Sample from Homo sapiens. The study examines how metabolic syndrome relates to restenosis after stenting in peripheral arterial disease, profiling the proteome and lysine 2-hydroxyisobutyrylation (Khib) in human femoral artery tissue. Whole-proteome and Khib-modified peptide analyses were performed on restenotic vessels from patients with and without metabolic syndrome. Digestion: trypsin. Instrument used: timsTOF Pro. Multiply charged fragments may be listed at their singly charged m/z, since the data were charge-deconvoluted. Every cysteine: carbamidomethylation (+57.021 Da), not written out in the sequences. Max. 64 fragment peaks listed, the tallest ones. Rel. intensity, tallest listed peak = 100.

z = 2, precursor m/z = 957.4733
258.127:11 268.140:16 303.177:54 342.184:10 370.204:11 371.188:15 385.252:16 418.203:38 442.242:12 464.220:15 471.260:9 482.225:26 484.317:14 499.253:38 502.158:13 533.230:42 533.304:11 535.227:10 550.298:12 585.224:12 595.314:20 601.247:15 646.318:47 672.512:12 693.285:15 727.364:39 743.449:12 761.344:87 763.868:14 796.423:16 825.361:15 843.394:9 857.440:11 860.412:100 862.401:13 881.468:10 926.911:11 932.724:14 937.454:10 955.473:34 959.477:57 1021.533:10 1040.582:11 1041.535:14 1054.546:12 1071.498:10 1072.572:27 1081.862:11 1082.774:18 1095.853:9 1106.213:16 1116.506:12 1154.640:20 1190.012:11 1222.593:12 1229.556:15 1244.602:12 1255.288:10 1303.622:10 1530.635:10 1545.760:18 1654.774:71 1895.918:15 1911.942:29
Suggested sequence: LQQELDDLVVDLDN(deam)QR (98%)
Formula: C80H132N22O32 | Intensity explained: 57% | Protein match: Myosin-11 (MYH11, P35749) | Location: 1425-1440 | Species: Homo sapiens | Observed mass: 1912.932 Da
Peak identities: y2 (303.18), b3 (370.20), y3 (418.20), a4 (471.26), b4-NH3 (482.23), b4 (499.25), y4 (533.23), b5-NH3 (595.31), y5 (646.32), b6 (727.36), y6 (761.34), y13-H2O++ (763.87), b7-NH3 (825.36), y7-NH3 (843.39), y7 (860.41), b8-H2O (937.45), b8 (955.47), y8 (959.48), b9 (1054.55), y9 (1072.57), y14-H2O (1654.77)